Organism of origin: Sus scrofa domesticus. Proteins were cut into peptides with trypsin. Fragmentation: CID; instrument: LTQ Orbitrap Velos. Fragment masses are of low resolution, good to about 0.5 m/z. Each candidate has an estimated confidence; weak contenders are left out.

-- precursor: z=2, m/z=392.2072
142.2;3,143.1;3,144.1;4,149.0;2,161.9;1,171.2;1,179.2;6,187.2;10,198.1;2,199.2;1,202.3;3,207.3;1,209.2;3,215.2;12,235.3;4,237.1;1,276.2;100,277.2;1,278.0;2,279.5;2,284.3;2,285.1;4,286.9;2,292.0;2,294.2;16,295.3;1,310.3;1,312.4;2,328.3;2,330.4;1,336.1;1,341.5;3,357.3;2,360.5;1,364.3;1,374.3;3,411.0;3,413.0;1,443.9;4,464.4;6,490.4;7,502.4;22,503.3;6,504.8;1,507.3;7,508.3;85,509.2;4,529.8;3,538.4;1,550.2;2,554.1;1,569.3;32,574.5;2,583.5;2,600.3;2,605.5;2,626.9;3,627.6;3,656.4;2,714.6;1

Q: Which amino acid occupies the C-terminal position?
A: Cysteine, C.

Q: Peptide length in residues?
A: 7 amino acid residues.

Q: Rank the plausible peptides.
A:
#1 ITPPVPC(+57.02) | 0.85

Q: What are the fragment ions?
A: 276.2 y2; 508.3 b5; 569.3 y5; 294.2 b3-H2O; 215.2 b2; 187.2 a2; 490.4 b5-H2O; 179.2 y1; 509.2 b5 isotope; 284.3 a3